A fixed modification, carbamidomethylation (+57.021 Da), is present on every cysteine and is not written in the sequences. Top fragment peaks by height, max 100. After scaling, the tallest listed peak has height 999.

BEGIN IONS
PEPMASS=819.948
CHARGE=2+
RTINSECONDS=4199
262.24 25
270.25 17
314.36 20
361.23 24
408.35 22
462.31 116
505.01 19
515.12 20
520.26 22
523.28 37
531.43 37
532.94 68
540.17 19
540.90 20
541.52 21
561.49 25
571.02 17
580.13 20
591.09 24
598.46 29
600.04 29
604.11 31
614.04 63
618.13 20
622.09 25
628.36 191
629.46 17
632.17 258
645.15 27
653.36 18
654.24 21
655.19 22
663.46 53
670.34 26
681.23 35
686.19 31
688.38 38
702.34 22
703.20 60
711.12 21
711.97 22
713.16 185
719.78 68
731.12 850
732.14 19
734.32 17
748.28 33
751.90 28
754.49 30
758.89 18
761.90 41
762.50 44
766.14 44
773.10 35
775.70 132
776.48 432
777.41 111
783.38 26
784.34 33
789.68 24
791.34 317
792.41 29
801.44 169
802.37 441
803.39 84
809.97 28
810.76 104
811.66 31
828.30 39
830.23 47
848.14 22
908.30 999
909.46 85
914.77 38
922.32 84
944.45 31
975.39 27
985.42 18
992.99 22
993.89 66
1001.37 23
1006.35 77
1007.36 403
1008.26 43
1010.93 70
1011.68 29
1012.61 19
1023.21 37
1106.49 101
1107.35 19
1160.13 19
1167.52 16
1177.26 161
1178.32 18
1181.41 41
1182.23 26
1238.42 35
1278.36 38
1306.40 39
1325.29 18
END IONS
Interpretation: TCAEAVVPSYVPIVK[+6.0201]
Probability: 98%
Cleavages seen: 6 of 14; Source protein: Oxygen-dependent coproporphyrinogen-III oxidase, mitochondrial (Cpox, P36552); Protein positions: 345-359; Order taken from the database: T1-A3, E4-A5, S9-V11, P12-K15
Peak annotations: y8 = 908.30 | b7 = 731.12 | y9 = 1007.36 | b6 = 632.17 | b7-18 = 713.16 | b11 = 1177.26 | y4 = 462.31 | prec-18^2 = 810.76 | y10 = 1106.49 | y8 M+1 = 909.46 | b5 = 532.94 | b6-18 = 614.04 | y9 M+1 = 1008.26 | b8 = 828.30 | y12 = 1306.40 | a6 = 604.11 | b7 M+1 = 732.14 | y10 M+1 = 1107.35 | b11 M+1 = 1178.32

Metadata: Source species: Mus musculus. The study asks which proteins are induced by TGFβ in the mouse pituitary cell line TtT/GF, which has folliculostellate and pericyte-like properties. SILAC was used: vehicle-treated cells in light medium were mixed with heavy-labelled cells treated with TGFβ or with the TGFβ receptor I inhibitor SB431542, in three experiments, with fractionated samples measured twice. The sample: strain: TtT/GF; material: cultured cells; silac mix: vehicle (light) and TGFβ (heavy); fraction: fraction 9. Proteins were cut into peptides with trypsin. The mass spectrometer used for acquisition was LTQ Orbitrap. MS2 resolution: low (0.5 m/z tolerance).